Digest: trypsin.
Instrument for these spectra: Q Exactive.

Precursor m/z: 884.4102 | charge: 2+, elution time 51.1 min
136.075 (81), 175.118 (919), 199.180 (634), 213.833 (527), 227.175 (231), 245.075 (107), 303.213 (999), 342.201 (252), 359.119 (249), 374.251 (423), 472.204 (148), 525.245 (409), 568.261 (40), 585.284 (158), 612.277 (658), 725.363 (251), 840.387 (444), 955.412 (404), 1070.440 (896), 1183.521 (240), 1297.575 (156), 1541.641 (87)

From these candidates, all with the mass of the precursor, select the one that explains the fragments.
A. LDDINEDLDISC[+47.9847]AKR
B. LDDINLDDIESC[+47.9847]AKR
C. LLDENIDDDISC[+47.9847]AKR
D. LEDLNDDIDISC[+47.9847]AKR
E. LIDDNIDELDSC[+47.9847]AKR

Candidate C, LLDENIDDDISC[+47.9847]AKR.

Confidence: 0.85
Assigned peaks:
* 175.118 = y1
* 199.180 = a2
* 227.175 = b2
* 245.075 = internal-DE
* 303.213 = y2
* 342.201 = b3
* 359.119 = internal-DEN
* 374.251 = y3
* 472.204 = internal-LDEN
* 525.245 = y4
* 568.261 = b5-17
* 585.284 = b5
* 612.277 = y5
* 725.363 = y6
* 840.387 = y7
* 955.412 = y8
* 1070.440 = y9
* 1183.521 = y10
* 1297.575 = y11
* 1541.641 = y13